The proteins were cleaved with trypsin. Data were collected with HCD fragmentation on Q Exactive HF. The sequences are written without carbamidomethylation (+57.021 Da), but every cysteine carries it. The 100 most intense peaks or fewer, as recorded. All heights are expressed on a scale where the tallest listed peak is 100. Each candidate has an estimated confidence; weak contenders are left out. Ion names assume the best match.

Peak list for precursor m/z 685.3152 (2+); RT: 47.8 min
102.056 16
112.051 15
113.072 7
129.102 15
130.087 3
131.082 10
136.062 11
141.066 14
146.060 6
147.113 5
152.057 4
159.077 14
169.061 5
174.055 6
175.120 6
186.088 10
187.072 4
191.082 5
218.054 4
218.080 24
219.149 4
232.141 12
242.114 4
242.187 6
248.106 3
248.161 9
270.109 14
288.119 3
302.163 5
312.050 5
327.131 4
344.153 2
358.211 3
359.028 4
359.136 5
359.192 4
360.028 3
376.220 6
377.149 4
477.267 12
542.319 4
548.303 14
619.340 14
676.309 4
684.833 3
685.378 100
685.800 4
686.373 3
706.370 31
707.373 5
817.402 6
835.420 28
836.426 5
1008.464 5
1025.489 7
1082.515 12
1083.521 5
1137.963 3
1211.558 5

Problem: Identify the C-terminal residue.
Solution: K, lysine.

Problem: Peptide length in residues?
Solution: A total of 13 residues.

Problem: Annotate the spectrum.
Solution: y1 +K (147.113); y2 +T (248.161); y3 +Q (376.220); y4 +T (477.267); y5 +A (548.303); y6 +A (619.340); y7 +S (706.370); y8 +E (835.420); y9 +W(+3.99) (1025.489); y10 +G (1082.515); y11 +E (1211.558); b2 +GT (159.077); b3 +E (288.119); y1-H2O (129.102); y1-NH3 (130.087); y3-H2O (358.211); y3-NH3 (359.192); y8-H2O (817.402); y9-NH3 (1008.464); b2-H2O (141.066); b3-H2O (270.109); b4-H2O (327.131); a2 (131.082); prec-H2O 2+ (676.309); EG-H2O internal (169.061); EG internal (187.072); EGW(+3.99)-H2O internal (359.136); EGW(+3.99) internal (377.149); E immonium (102.056); y7 13C (707.373); y8 13C (836.426); y10 13C (1083.521)

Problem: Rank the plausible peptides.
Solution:
1. GTEGW(+3.99)ESAATQTK (90%)

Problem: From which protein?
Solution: Trinucleotide repeat-containing gene 6B protein (TNRC6B, Q9UPQ9), residues 649 to 661.

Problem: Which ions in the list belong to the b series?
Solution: b2 and b3.